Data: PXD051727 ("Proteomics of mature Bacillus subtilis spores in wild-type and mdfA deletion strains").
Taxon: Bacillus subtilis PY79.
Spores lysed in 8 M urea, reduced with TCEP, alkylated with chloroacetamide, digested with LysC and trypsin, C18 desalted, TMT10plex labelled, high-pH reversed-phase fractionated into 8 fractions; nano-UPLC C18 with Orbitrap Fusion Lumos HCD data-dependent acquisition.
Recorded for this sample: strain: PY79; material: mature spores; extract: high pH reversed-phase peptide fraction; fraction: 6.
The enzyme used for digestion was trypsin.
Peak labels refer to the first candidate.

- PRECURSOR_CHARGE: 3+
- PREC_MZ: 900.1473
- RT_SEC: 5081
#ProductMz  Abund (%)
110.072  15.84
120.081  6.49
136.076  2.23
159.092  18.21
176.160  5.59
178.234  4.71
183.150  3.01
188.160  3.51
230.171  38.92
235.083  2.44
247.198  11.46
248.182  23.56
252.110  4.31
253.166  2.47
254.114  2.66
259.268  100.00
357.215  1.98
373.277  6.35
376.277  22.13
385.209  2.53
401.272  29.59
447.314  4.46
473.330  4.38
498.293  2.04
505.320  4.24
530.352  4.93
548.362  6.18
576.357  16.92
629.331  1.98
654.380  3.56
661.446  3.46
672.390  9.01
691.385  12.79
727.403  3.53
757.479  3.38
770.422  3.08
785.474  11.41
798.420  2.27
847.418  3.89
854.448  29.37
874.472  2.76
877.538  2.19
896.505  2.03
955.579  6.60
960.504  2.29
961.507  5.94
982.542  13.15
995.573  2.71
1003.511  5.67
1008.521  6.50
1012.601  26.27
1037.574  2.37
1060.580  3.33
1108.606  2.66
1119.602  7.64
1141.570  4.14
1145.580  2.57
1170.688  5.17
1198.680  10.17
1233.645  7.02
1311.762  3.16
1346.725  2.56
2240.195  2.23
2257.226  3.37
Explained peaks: {"immonium F": 120.081, "whole tag": 230.171, "y1": 376.277, "y2": 447.314, "y3-H2O": 530.352, "y3": 548.362, "y4": 661.446, "b7": 847.418, "b8-CH4SO": 896.505, "b8": 960.504, "b9-CH4SO": 995.573}
Ranking:
- [+229.1629]-GM[+15.9949]LGAN[+0.9840]GIVGGGFTLAC[+57.0215]GSALTAK[+229.1629], probability 80%
- none of these, probability 20%
Neutral mass: 2697.420 Da